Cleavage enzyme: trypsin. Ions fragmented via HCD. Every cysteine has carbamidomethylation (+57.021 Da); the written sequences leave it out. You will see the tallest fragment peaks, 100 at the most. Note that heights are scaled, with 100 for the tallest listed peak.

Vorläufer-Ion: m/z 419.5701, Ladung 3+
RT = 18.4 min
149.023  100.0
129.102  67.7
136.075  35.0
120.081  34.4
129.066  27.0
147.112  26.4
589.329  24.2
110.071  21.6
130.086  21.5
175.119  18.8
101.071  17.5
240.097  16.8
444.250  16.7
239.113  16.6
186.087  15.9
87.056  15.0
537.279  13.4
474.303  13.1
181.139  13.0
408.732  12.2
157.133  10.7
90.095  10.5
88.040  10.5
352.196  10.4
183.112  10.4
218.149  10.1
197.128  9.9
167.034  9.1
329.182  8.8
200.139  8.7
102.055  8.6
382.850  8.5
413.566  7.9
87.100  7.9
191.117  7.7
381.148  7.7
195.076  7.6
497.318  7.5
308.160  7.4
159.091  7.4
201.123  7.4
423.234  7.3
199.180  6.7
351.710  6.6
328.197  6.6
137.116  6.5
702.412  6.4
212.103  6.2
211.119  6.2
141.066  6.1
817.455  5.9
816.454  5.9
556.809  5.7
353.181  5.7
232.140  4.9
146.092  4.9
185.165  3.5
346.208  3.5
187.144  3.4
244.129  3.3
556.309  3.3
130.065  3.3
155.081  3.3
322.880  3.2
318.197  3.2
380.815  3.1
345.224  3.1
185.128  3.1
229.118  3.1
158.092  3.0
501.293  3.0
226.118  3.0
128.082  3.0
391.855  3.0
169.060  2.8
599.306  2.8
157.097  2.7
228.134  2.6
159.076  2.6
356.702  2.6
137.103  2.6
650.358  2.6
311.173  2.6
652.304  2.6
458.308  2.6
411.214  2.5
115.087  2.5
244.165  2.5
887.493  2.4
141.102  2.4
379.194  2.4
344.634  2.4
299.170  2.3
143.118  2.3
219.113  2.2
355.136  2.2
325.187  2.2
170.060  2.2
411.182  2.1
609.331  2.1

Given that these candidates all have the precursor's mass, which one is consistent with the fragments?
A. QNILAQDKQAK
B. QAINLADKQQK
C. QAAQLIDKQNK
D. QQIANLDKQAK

Option D, QQIANLDKQAK. Matched fragment ions of the b and y series: 5 for A, 1 for B, 1 for C and 11 for D.

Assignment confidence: very strong, 99%
Identified fragments:
87.056 imm N
88.040 imm D
101.071 a1
129.102 y1-H2O
130.086 y1-NH3
147.112 y1
200.139 y2-H2O
201.123 y2-NH3
218.149 y2
239.113 b2-H2O
240.097 b2-NH3
299.170 IAN internal
328.197 y3-H2O
329.182 y3-NH3
346.208 y3
351.710 y6^2+
352.196 b3-H2O
353.181 b3-NH3
408.732 y7^2+
413.566 parent-H2O^3+
423.234 b4-H2O
444.250 y8^2+
474.303 y4
537.279 b5-H2O
556.309 y10-NH3^2+
589.329 y5
650.358 b6-H2O
702.412 y6
816.454 y7
817.455 y7 isotope
887.493 y8